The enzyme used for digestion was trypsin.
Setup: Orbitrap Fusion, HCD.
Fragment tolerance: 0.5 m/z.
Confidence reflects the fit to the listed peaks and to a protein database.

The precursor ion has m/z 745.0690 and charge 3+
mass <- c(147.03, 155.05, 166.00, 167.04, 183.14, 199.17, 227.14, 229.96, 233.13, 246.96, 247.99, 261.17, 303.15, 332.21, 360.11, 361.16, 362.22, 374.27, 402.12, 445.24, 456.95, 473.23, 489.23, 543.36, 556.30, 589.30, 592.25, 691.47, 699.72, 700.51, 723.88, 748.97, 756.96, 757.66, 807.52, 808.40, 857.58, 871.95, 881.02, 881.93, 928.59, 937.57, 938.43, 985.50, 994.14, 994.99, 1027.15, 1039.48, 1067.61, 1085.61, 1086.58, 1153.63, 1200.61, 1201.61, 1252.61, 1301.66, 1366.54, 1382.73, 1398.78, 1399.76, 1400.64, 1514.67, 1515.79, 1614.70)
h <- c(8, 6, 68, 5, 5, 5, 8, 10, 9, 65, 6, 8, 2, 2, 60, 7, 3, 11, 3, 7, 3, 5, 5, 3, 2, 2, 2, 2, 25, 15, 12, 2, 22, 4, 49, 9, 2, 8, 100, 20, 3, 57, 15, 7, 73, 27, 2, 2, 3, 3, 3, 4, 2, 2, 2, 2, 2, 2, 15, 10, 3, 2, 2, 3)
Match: VM[+15.9949]LLFTNPTDVERLVEGGVK
Estimated probability: 50%
Other possibilities: VM[+15.9949]LLFTNPTDVERIVEGGVK [50%]
These differ only by I and L, which have the same mass.
Precursor neutral mass: 2232.185 Da
Assigned peaks for the leading candidate: 147.03 [y1], 246.96 [b2], 303.15 [y3], 332.21 [a3], 360.11 [y4 or b3], 445.24 [a4], 473.23 [b4], 489.23 [y5], 543.36 [y10++], 699.72 [y13++], 756.96 [y14++], 807.52 [y15++], 857.58 [y8], 871.95 [y16-H2O++], 881.02 [y16++], 937.57 [y17++ or b16++], 994.14 [y18++], 1085.61 [y10], 1200.61 [y11], 1201.61 [y11 isotope], 1301.66 [y12], 1398.78 [y13], 1399.76 [y13 isotope], 1514.67 [b13-H2O]